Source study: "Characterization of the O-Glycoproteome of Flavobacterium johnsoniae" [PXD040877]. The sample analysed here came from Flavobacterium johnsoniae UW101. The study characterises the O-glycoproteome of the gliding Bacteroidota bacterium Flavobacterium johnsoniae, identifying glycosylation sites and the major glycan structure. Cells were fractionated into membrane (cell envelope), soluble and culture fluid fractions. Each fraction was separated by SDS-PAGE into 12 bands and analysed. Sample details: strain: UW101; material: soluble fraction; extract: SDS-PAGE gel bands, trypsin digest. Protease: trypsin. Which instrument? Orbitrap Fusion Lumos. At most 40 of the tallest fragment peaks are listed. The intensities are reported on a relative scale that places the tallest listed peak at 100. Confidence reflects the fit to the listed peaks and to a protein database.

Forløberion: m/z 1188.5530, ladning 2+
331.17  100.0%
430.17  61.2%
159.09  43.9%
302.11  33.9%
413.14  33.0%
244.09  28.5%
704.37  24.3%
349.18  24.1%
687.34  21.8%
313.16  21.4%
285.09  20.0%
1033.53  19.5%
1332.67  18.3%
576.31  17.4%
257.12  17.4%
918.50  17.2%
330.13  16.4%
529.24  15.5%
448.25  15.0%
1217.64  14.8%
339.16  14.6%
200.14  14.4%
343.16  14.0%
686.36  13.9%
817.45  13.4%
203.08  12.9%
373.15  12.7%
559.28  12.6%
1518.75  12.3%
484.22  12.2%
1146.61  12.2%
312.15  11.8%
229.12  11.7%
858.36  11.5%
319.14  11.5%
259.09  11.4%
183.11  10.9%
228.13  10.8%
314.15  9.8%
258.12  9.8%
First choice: WDQVEEAWDAIDTIQQVW[+15.9949]K, 75%
Labelled peaks:
| m/z | ion |
|---|---|
| 159.09 | imm W |
| 200.14 | internal-QV-28 |
| 228.13 | internal-QV |
| 229.12 | internal-VE |
| 244.09 | internal-DQ |
| 257.12 | internal-QQ |
| 258.12 | internal-AW |
| 259.09 | internal-EE |
| 302.11 | b2 |
| 330.13 | internal-EEA |
| 331.17 | y2-18 |
| 343.16 | internal-DQV |
| 349.18 | y2 |
| 373.15 | internal-AWD |
| 413.14 | b3-17 |
| 430.17 | b3 |
| 448.25 | y3 |
| 529.24 | b4 |
| 559.28 | y4-17 |
| 576.31 | y4 |
| 687.34 | y5-17 |
| 704.37 | y5 |
| 817.45 | y6 |
| 858.36 | b7 |
| 918.50 | y7 |
| 1033.53 | y8 |
| 1146.61 | y9 |
| 1217.64 | y10 |
| 1332.67 | y11 |
| 1518.75 | y12 |